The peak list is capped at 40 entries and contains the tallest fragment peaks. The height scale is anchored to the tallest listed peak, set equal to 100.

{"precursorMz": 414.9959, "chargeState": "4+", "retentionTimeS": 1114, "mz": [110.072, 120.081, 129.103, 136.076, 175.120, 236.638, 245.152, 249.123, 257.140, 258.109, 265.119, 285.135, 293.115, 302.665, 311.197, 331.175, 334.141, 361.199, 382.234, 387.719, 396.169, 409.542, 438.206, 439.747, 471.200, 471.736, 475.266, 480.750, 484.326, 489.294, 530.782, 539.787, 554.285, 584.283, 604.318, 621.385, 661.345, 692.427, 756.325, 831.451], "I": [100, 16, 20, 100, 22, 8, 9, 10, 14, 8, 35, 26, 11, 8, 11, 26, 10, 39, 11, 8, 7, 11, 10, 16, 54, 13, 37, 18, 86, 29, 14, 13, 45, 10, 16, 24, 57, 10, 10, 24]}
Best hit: KLLLHAHEIENLAR [60%]
Precursor neutral mass: 1655.954 Da
Marked peaks:
ion	m/z
H immonium	110.072
y(1)	175.120
Another precursor seems to contribute: HFEGLGDKWR [z=3] - b(2) 285.135, y(2) 361.199, b(4) 471.200, y(3) 489.294, b(5) 584.283, y(4) 604.318, y(5) 661.345, y(7) 831.451

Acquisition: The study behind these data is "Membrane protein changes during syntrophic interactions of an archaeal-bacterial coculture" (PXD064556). The study covers Nitratidesulfovibrio vulgaris str. Hildenborough and Methanococcus maripaludis S2. Recorded for this sample: material: whole cells; medium: CCMA medium, anaerobic, 37 °C; time: stationary phase. The sample was digested using trypsin. The mass spectrometer used was Orbitrap Exploris 480, with HCD as the fragmentation method.